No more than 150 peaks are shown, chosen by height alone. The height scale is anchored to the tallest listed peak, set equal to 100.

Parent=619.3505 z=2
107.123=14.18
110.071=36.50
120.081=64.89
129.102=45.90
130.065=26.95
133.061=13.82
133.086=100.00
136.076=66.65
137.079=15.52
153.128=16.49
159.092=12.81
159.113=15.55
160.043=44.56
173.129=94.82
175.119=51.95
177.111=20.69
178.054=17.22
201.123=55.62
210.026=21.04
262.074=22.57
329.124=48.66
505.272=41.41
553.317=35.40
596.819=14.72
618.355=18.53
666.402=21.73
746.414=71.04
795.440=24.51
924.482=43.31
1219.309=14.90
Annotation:
y1	175.12
y5	553.32
y6	666.40
y7	795.44
y8	924.48
b2	201.12
a2	173.13
imm H	110.07
First choice: SLIEEIGHALR (secure, 99%)
Modifications: none
Chemical formula: C54H92N16O17
Backbone bonds with an ion: 6 of 10
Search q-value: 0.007
Order not fixed by the main ion series: S1-L2, G7-L10

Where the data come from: The proteins had been digested by trypsin. Acquisition was done on Orbitrap Fusion. Fragment peaks have been charge-reduced to 1+ wherever their charge could be determined.